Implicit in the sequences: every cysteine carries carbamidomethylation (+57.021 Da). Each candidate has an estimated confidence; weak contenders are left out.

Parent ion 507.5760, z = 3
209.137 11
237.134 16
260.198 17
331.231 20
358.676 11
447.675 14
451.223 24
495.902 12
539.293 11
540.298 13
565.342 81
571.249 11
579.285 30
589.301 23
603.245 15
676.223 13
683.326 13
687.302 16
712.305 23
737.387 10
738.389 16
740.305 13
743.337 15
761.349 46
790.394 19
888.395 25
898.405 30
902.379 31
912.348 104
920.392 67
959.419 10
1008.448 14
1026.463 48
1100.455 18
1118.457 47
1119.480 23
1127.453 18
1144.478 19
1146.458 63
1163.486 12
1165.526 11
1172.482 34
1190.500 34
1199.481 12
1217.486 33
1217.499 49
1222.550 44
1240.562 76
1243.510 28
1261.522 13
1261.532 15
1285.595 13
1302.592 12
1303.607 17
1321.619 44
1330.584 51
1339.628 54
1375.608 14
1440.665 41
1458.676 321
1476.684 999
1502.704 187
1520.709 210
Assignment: HVVDATHGDPHALK and an aluminium ion in place of three protons (+23.958 Da), position not fixed by the fragments
Conf.: 0.40
Close rivals: something else (0.60)
Peak annotations:
* 209.137 = a2
* 237.134 = b2
* 260.198 = y2
* 331.231 = y3
* 451.223 = b4
* 565.342 = y5
* 683.326 = y13-H2O++
* 687.302 = y6-NH3
* 743.337 = y7-H2O
* 761.349 = y7
* 898.405 = y8
* 1172.482 = b11-H2O
* 1190.500 = b11
* 1243.510 = b12-H2O
* 1261.532 = b12
* 1520.709 = p

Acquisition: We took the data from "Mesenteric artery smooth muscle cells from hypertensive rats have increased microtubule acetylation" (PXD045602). The sample material stems from Rattus norvegicus. Sample conditions: material: mesenteric artery; extract: anti-acetylated tubulin immunoprecipitation, trypsin and Glu-C digest. The proteins were cleaved with trypsin. Instrument | timsTOF Pro. Where isotope peaks gave a fragment's charge, it was converted to its singly charged m/z.